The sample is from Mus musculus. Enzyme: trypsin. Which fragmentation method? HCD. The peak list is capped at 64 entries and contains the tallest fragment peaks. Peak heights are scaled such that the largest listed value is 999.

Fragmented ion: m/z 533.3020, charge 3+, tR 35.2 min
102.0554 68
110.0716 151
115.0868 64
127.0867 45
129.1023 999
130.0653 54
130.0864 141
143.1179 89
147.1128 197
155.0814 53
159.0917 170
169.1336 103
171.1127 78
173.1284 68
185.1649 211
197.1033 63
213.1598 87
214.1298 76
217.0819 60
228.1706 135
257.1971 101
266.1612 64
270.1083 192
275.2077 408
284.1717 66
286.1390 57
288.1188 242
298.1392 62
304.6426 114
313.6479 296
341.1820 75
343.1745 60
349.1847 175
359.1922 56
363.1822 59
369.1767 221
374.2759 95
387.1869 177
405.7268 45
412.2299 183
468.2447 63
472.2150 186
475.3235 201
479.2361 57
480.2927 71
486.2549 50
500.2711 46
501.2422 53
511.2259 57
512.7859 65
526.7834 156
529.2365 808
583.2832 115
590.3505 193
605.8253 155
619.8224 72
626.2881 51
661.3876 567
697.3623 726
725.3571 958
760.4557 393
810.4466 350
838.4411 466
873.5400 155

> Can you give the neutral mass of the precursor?
Mass (neutral) 1596.884 Da, computed as (m/z − 1.00728) × 3.

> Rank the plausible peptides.
1) GREEGPVLVADTVKK - very high, 99%

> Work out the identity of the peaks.
y1 147.11, y2 275.21, y3 374.28, y4 475.32, y5 590.35, y6 661.39, y7 760.46, y8 873.54, b2 214.13, b3 343.17, b4 472.22, b5 529.24, b6 626.29, b6^2+ 313.65, b7 725.36, b7^2+ 363.18, b8 838.44, y1-H2O 129.10, y1-NH3 130.09, y2-H2O 257.20, b2-NH3 197.10, b5-H2O 511.23, b6-H2O^2+ 304.64, a5 501.24, a7 697.36, a8 810.45, internal-GP-CO 127.09, internal-VA-CO 143.12, internal-GP 155.08, internal-VA 171.11, internal-VL-CO 185.16, internal-VL 213.16, internal-DT 217.08, internal-VK 228.17, internal-ADT-H2O 270.11, internal-VAD 286.14, internal-ADT 288.12, internal-VADT 387.19, Imm-E 102.06

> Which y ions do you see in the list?
y1, y2, y3, y4, y5, y6, y7 and y8.

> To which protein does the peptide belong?
Unconventional myosin-Ia (Myo1a, O88329), residues 887 to 901.

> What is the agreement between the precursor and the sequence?
Against the calculated m/z of 533.3018, the error is +0.4 ppm.